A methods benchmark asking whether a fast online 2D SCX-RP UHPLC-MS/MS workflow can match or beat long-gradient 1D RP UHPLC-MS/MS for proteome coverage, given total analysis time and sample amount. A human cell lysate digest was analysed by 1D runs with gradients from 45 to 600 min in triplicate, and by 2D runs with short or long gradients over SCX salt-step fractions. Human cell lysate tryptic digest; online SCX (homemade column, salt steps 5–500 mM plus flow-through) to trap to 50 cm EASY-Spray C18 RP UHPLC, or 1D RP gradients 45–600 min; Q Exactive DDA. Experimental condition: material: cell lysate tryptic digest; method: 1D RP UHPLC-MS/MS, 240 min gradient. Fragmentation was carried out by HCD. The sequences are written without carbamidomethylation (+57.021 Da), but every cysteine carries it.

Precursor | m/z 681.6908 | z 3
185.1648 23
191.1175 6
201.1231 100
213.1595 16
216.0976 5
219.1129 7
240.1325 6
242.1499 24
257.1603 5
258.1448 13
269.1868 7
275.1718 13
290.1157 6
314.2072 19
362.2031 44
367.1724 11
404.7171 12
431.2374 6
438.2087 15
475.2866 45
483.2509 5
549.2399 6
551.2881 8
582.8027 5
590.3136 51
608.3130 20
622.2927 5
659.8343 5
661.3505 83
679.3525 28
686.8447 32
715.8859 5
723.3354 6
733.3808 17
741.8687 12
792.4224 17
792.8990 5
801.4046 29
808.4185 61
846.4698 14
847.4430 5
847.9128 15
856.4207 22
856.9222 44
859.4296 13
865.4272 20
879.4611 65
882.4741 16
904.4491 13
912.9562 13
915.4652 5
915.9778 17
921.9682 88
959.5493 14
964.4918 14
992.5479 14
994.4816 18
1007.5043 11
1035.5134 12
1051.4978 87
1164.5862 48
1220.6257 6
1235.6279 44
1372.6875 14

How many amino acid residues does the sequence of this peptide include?
Residues: 19.

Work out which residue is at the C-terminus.
Lysine, written K.

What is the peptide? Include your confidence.
SLLQTQHALGDAFADLSQK
Assignment confidence: 0.99

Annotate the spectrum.
275.1718 -> y2; 362.2031 -> y3; 475.2866 -> y4; 590.3136 -> y5; 661.3505 -> y6; 994.4816 -> y9; 1051.4978 -> y10; 1372.6875 -> y13; 686.8447 -> y13(2+); 801.4046 -> y15(2+); 865.4272 -> y16(2+); 921.9682 -> y17(2+); 201.1231 -> b2; 314.2072 -> b3; 404.7171 -> b7(2+); 879.4611 -> b8; 992.5479 -> b9; 1164.5862 -> b11; 582.8027 -> b11(2+); 1235.6279 -> b12; 257.1603 -> y2-H2O; 258.1448 -> y2-NH3; 741.8687 -> y14-H2O(2+); 856.4207 -> y16-H2O(2+); 856.9222 -> y16-NH3(2+); 912.9562 -> y17-H2O(2+); 191.1175 -> int AF-CO; 216.0976 -> int SQ; 219.1129 -> int AF; 242.1499 -> int LQ; 367.1724 -> int TQH; 438.2087 -> int TQHA